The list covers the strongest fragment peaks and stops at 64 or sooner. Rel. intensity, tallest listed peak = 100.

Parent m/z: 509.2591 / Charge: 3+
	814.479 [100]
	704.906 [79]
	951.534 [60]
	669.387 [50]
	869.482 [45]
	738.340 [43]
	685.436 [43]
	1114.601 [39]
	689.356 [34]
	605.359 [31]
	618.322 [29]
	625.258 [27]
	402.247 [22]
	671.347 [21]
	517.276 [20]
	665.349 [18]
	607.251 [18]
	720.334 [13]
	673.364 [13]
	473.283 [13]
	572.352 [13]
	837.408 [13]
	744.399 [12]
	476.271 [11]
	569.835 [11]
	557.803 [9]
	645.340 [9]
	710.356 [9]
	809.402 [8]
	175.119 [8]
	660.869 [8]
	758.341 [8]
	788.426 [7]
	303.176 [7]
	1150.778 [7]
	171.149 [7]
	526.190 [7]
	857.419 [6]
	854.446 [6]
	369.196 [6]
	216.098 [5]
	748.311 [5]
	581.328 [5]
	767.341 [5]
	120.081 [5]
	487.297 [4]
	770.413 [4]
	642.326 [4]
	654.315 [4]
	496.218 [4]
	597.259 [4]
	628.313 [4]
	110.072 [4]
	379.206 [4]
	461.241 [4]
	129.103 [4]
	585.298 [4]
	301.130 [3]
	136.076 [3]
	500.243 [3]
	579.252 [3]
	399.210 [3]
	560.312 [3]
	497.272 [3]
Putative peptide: EGSHDVLVATDVAGR, high
Mods: none; Formula: C63H104N20O24; Calculated mass: 1524.7532 Da; Precursor error: +1.5 ppm; Intensity explained: 29%; Bonds covered: 9 of 14; Organism: Toxoplasma gondii; Precursor neutral mass: 1524.755 Da
Interpreted peaks:
b7	738.34
y7	689.36
y6	618.32
b6	625.26
y4	402.25
y7-H2O	671.35
y5	517.28
b6-H2O	607.25
b7-H2O	720.33
b8	837.41
y1	175.12
y8	788.43
y3	303.18
b5	526.19
y8-H2O	770.41
a6	597.26
imm. H	110.07
y5-NH3	500.24
Further peaks fit a co-eluting peptide: VVSQYHELVVQAR, charge 3, m/z 509.95; its peaks: y4 473.28, y5 572.35, y6 685.44, y7 814.48, y8 951.53, y9 1114.60

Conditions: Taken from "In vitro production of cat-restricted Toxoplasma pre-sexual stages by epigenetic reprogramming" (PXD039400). The study's record names Homo sapiens and Toxoplasma gondii RH. Experimental condition: strain: RH AP2XII-1 mAID / AP2XI-2 mAID; material: infected human foreskin fibroblast cells; genotype: AP2XII-1 and AP2XI-2 conditional double knockdown (auxin-inducible degron); treatment: indole-3-acetic acid (AP2 depletion); time: 48 h; medium: DMEM with 10% fetal bovine serum. The digest was prepared with trypsin. Instrument = Q Exactive HF.